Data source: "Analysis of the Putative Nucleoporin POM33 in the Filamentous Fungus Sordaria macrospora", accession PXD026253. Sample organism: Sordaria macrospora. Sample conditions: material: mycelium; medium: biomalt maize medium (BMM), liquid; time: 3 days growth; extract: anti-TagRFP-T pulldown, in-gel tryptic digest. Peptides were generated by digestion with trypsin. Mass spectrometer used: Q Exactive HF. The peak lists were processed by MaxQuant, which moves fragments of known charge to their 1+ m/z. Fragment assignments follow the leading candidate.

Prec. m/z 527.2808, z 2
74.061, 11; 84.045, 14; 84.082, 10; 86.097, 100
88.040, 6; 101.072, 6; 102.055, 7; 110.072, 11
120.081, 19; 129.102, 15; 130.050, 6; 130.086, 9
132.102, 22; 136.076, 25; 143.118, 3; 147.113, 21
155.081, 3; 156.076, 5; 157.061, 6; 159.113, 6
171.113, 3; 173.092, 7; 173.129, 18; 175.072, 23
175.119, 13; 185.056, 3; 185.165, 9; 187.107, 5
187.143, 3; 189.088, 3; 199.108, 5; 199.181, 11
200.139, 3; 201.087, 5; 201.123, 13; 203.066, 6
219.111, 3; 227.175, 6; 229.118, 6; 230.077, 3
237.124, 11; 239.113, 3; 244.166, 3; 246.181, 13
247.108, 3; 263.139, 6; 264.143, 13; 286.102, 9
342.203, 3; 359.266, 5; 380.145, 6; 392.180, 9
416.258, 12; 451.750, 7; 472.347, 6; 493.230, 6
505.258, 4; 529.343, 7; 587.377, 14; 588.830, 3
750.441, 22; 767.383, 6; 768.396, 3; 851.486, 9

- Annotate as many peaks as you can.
  147.11 [y1], 246.18 [y2], 359.27 [y3], 472.35 [y4], 587.38 [y5], 750.44 [y6], 851.49 [y7], 203.07 [b2], 129.10 [y1-18], 130.09 [y1-17], 185.06 [b2-18], 286.10 [b3-18], 88.04 [a1], 175.07 [a2], 189.09 [internal ST], 199.18 [internal LI-28], 201.12 [internal DL-28], 227.18 [internal LI], 229.12 [internal DL], 342.20 [internal DLI], 380.15 [internal TYD], 392.18 [internal YDL], 493.23 [internal TYDL], 74.06 [T immonium], 84.08 [K-17 immonium], 86.10 [L/I immonium], 136.08 [Y immonium]

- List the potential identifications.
  * DSTYDLIVK (90%)

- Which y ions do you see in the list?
  y1, y2, y3, y4, y5, y6 and y7.

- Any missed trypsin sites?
  Missed sites: 0.

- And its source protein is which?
  VASt domain-containing protein (SMACR_07066, A0A8S8ZG04), residues 720 to 728.

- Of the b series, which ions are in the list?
  b2.